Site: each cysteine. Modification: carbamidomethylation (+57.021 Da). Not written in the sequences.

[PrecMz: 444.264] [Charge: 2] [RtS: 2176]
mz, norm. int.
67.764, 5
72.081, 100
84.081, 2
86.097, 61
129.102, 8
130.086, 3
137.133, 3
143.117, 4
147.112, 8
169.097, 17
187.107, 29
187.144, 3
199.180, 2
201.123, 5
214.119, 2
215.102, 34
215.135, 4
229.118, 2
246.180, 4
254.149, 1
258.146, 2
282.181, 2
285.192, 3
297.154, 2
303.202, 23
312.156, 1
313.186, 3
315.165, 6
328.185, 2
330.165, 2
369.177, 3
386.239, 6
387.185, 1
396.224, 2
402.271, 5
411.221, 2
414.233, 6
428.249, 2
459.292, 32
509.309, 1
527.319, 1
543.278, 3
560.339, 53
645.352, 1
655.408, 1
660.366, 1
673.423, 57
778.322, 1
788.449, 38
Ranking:
1. VDITQIAK [0.98]
Elemental formula: C39H70N10O13; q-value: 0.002; Source protein: E3 ubiquitin-protein ligase RNF170 (GSPATT00036100001, A0C852); Residues: 27-34; Measured neutral mass: 886.513 Da
Annotated peaks:
ion	m/z
y1	147.112
y4	459.292
y5	560.339
y6	673.423
y7	788.449
b2	215.102
b3	328.185
y1-H2O	129.102
y1-NH3	130.086
y2-NH3	201.123
y6-H2O	655.408
b4-H2O	411.221
a2	187.107
internal-DI	229.118
internal-DIT-H2O	312.156
internal-QIA	313.186
internal-DIT	330.165
internal-TQIA	414.233
immonium V	72.081
immonium K-NH3	84.081
immonium L/I	86.097

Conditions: Organism of origin: Paramecium tetraurelia. Enzymatic digestion was performed using trypsin. The instrument used was timsTOF Pro 2.